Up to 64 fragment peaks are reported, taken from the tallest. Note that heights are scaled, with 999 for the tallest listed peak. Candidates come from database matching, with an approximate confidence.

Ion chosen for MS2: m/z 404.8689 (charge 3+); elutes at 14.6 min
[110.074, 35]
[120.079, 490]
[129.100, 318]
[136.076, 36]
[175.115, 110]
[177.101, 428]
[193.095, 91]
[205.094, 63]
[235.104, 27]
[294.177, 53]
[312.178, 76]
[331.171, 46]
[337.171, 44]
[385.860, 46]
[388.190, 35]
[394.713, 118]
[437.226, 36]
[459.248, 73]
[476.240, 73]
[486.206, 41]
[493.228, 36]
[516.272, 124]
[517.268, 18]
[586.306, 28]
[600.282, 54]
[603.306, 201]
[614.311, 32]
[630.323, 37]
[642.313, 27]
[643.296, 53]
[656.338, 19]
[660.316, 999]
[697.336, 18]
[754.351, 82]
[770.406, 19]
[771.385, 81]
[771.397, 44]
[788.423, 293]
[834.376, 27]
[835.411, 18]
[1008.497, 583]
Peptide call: GFGYKGSGFHR (confident)
Modified residues: none
Calculated mass: 1211.5836 Da
Precursor mass error: +1.1 ppm
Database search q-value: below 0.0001
Residues whose order the peaks leave open: H10-R11
Peak annotations: y2 312.18 | y3 459.25 | y4 516.27 | y5 603.31 | y6 660.32 | y7 788.42 | y7^2 394.71 | y8^2 476.24 | y9 1008.50 | y10^3 385.86 | b2 205.09 | b7 697.34 | b8 754.35 | y6-H2O 642.31 | y6-NH3 643.30 | y7-H2O 770.41 | y7-NH3 771.39 | a2 177.10 | imm(H) 110.07 | imm(F) 120.08 | imm(Y) 136.08

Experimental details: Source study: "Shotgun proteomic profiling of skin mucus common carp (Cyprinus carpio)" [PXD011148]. Sample source (organism): Cyprinus carpio. Conditions of this sample: material: skin mucus; treatment: Ichthyophthirius multifiliis exposure by cohabitation; time: 1 day post-exposure; group: exposed 1 day. Peptides were generated by digestion with trypsin. Mass spectrometer: TripleTOF 5600.